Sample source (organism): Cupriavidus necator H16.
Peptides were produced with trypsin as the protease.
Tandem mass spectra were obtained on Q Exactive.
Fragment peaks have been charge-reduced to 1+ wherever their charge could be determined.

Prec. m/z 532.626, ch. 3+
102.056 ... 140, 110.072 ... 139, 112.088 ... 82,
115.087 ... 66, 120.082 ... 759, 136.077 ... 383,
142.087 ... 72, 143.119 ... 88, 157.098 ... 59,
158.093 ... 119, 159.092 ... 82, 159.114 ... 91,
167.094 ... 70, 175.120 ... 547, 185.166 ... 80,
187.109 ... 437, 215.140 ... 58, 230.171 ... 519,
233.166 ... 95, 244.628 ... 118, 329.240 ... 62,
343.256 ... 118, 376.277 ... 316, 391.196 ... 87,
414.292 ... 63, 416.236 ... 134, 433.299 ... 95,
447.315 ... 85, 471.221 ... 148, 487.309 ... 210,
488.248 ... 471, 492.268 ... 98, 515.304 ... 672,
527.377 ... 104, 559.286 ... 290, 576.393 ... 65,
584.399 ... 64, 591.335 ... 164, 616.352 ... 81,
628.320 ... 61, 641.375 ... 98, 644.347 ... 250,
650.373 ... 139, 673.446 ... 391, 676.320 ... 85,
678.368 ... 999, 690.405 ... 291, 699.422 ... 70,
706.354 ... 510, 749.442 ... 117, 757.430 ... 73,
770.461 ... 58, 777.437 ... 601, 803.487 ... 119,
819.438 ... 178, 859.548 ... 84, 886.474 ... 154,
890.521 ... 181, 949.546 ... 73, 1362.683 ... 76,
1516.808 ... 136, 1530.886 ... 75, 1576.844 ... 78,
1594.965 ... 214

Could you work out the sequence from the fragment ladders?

Taking the precursor at m/z 532.626 with its charge of 3+, we get a neutral mass of 1594.856 Da.

y series, reading in from the C-terminus, initial value water plus a proton (19.018):
y1 175.120: +156.102 = R
y3 391.196: +216.076 = maybe D + T, or E + S; order not shown
y4 488.248: +97.052 = P
y5 559.286: +71.038 = A
y6 706.354: +147.068 = F
y7 819.438: +113.084 = L/I
Final y -> MH+: 776.43 = an unread stretch

b series, read from the N-terminus, starting from a proton (1.007):
b ion 416.236: +415.229 = maybe W, or A + D, or E + G, after taking off the terminal +229.16; order not shown
b ion 515.304: +99.068 = V
b ion 678.368: +163.064 = Y
b ion 777.437: +99.069 = V
b ion 890.521: +113.084 = L/I

From these steps alone: <415.229>VYVLFAP<216.076>R. Each L may be isoleucine.

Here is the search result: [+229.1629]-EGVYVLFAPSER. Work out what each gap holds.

415.229: [+229.1629]-EG, 415.227 by calculation
216.076: SE, 216.075 by calculation
Calculated mass 1594.856 Da; observed 1594.856 Da.

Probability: 99%
Marked peaks: b4 (678.37); F immonium (120.08); b3 (515.30); b5 (777.44); y1 (175.12); tag ion (230.17); y6 (706.35); y4 (488.25); Y immonium (136.08); y5 (559.29); a3 (487.31); b6 (890.52); y7 (819.44); y4-NH3 (471.22); E immonium (102.06); a4 (650.37); b2 (416.24); y1-NH3 (158.09); y4^2 (244.63); a5 (749.44); y3 (391.20); R-NH3 immonium (112.09); GV internal (157.10)